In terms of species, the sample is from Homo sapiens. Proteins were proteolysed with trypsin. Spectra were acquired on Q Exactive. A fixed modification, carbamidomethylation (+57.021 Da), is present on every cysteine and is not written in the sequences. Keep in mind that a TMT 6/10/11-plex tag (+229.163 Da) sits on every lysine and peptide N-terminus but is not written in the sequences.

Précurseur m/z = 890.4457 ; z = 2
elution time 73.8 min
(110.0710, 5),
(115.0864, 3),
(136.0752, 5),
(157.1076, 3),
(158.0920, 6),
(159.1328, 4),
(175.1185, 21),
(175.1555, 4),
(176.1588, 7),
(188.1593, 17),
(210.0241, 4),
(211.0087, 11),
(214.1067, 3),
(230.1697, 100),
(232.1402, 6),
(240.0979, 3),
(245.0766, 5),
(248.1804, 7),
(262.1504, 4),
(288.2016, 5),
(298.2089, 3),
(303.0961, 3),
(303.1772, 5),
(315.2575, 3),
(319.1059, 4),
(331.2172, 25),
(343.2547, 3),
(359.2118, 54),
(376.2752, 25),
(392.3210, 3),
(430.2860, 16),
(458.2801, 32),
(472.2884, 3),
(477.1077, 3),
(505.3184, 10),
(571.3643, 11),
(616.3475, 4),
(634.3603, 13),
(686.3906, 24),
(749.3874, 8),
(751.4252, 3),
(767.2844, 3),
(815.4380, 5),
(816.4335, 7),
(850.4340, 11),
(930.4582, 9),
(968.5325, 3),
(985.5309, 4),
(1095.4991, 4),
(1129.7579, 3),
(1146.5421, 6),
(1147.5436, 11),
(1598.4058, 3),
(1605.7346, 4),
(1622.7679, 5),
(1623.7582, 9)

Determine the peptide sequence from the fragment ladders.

With a charge of 2+, the precursor at m/z 890.4457 amounts to 1778.877 Da as a neutral molecule.

The y-ion series, read from the C-terminus, with a start of 19.018 (water plus a proton):
y1 376.2752: +357.2574 = K(+229.16)
y2 505.3184: +129.0432 = E
y3 634.3603: +129.0419 = E
y4 749.3874: +115.0271 = D
y5 850.4340: +101.0466 = T
From the final y ion to the whole peptide (MH+): 929.45 = unidentified residues

b-ion ladder, read starting at the N-terminus, from a single proton (1.007):
b1 359.2118: +358.2045 = E with the terminal +229.16
b2 458.2801: +99.0683 = V
b3 571.3643: +113.0842 = L/I
b4 686.3906: +115.0263 = D
b5 815.4380: +129.0474 = E
b6 930.4582: +115.0202 = D
b8 1146.5421: +216.0839 = a mass that would fit D + T, or E + S
Gap from the last b ion to MH+ - H2O: 615.33 = unidentified residues

The sequence assigned to this spectrum is EVLDEDTDEEK, and its computed mass is 1778.883 Da. The steps do not tell L from I, so the letters chosen there are not shown by the ladders.

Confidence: high, 99%
Fragment matches:
mz,ion
376.2752,y1 +K
505.3184,y2 +E
634.3603,y3 +E
749.3874,y4 +D
850.4340,y5 +T
359.2118,b1 +E
458.2801,b2 +V
571.3643,b3 +L
686.3906,b4 +D
815.4380,b5 +E
930.4582,b6 +D
1146.5421,b8 +TD
616.3475,y3-H2O
331.2172,a1
430.2860,a2
245.0766,int DE
230.1697,intact tag